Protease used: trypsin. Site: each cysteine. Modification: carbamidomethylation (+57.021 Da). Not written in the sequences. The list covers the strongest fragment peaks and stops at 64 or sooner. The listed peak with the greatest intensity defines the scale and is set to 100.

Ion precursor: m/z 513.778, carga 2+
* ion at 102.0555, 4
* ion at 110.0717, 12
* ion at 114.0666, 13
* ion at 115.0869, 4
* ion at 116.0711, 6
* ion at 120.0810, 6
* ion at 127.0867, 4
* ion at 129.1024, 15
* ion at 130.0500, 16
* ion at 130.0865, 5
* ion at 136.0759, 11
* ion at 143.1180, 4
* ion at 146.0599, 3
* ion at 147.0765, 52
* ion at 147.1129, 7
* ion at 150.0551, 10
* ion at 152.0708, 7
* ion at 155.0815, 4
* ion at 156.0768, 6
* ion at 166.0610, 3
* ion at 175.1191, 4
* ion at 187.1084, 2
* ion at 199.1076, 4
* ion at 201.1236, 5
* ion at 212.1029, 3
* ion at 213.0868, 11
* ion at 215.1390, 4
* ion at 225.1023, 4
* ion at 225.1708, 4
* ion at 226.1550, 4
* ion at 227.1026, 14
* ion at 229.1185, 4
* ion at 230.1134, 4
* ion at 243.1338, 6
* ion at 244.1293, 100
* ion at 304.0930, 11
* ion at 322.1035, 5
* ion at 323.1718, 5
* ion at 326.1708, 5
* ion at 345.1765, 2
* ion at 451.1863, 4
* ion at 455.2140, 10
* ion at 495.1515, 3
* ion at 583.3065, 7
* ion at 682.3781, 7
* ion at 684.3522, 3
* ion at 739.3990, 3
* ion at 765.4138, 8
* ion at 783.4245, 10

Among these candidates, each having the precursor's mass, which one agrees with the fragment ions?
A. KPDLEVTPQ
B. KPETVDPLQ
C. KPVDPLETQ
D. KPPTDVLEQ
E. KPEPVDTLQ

Candidate A. b and y ions with a match: 7 for A, 2 for B, 2 for C, 2 for D and 2 for E.

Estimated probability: 0.99
Peak identities:
* 244.1293 = y2
* 147.0765 = y1
* 130.0500 = y1-NH3
* 227.1026 = y2-NH3
* 213.0868 = PD internal
* 455.2140 = PDLE internal
* 783.4245 = b7
* 765.4138 = b7-H2O
* 583.3065 = b5
* 682.3781 = b6
* 243.1338 = LE internal
* 323.1718 = b3-H2O
* 326.1708 = PDL internal
* 201.1236 = VT internal
* 229.1185 = DL internal
* 226.1550 = b2
* 199.1076 = TP internal
* 102.0555 = imm. E
* 215.1390 = LE-CO internal
* 345.1765 = y3